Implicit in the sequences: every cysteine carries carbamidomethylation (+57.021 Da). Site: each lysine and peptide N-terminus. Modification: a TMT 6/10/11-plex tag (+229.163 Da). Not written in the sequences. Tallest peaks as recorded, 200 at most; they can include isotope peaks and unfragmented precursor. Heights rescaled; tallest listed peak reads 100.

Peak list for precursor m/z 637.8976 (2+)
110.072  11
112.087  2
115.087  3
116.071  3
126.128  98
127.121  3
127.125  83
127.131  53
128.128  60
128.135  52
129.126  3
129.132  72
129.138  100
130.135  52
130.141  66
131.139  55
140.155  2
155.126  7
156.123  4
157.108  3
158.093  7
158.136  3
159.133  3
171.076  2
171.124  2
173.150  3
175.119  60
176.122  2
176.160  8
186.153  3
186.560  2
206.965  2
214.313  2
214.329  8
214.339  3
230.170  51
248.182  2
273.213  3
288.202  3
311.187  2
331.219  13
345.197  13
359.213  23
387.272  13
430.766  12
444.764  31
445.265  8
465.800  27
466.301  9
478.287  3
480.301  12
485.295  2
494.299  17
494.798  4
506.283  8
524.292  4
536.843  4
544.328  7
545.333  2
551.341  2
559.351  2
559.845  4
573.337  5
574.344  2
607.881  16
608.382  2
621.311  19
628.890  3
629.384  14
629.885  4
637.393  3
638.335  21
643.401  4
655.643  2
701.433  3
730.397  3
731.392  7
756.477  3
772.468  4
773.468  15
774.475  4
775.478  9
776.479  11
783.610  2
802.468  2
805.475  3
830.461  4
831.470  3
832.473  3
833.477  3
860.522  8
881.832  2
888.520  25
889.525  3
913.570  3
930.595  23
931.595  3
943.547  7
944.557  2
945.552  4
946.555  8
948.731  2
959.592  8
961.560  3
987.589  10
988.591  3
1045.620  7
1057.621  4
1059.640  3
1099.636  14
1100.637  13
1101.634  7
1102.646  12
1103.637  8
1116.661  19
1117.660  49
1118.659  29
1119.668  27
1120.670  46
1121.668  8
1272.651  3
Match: DKGEVIR (confidence 85%)
Elemental formula: C50[13C]8H101N13[15N]2O16; Precursor error: +3.7 ppm; Backbone bonds with an ion: 5 of 6; Protein: Titin (Ttn, A2ASS6); Residues: 7475-7481; Organism: Mus musculus; Precursor neutral mass: 1273.781 Da
Fragment assignments:
- immonium R-NH3, 112.09
- tag reporter, 126.13
- tag reporter, 127.12
- tag reporter, 127.13
- tag reporter, 127.13
- tag reporter, 128.13
- tag reporter, 128.14
- tag reporter, 129.13
- tag reporter, 129.13
- tag reporter, 129.14
- tag reporter, 130.14
- tag reporter, 130.14
- tag reporter, 131.14
- y1-H2O, 157.11
- y1-NH3, 158.09
- y1, 175.12
- y1 isotope, 176.12
- whole tag, 230.17
- y2, 288.20
- b1, 345.20
- y3, 387.27
- b4++, 444.76
- b4++ isotope, 445.27
- y6++, 465.80
- y6++ isotope, 466.30
- b5-H2O++, 485.30
- b5++, 494.30
- b5++ isotope, 494.80
- int KGE, 544.33
- int KGE isotope, 545.33
- y5, 573.34
- y5 isotope, 574.34
- parent-H2O++, 628.89
- parent-NH3++, 629.38
- parent-NH3++ isotope, 629.89
- int KGEV, 643.40
- a4, 860.52
- b4, 888.52
- b4 isotope, 889.53
- y6-NH3, 913.57
- y6, 930.60
- y6 isotope, 931.60
- a5, 959.59
- b5, 987.59
- b5 isotope, 988.59

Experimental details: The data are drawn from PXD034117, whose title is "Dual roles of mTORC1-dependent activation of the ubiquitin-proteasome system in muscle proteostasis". The biological source of the sample is Mus musculus. Sample conditions: material: skeletal muscle. Cleavage enzyme: trypsin. Note that the instrument was Q Exactive HF.